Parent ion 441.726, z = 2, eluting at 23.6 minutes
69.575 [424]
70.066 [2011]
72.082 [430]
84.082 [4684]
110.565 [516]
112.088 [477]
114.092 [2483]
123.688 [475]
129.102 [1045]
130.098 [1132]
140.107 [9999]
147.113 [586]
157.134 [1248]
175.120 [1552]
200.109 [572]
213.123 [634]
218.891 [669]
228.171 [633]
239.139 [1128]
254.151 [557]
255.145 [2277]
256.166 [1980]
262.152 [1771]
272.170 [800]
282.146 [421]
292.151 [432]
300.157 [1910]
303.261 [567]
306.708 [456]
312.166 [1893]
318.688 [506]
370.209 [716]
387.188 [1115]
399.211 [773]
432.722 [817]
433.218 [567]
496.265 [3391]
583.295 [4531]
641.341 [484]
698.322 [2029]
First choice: K(prop)DSPHSR
Reliability: 0.50
Other possibilities: (prop)-KDSPHSR (0.40)
Localization is not certain.
Species: Homo sapiens
Neutral mass: 881.437 Da
Assignments, taking the likeliest candidate: y1 = 175.120; y2 = 262.152; y3 = 399.211; y4 = 496.265; y5 = 583.295; y5++ = 292.151; y6 = 698.322; b2 = 300.157; b3 = 387.188; b2-H2O = 282.146; a1 = 157.134; precursor-H2O++ = 432.722; precursor-NH3++ = 433.218; imm P = 70.066; imm R-NH3 = 112.088

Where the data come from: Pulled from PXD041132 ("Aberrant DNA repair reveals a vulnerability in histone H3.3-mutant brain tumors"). Sample: Homo sapiens. Experimental condition: strain: U2OS; material: cells (histone gel bands from total extract). The protease here was trypsin. Precursors were fragmented using HCD; instrument: Q Exactive HF.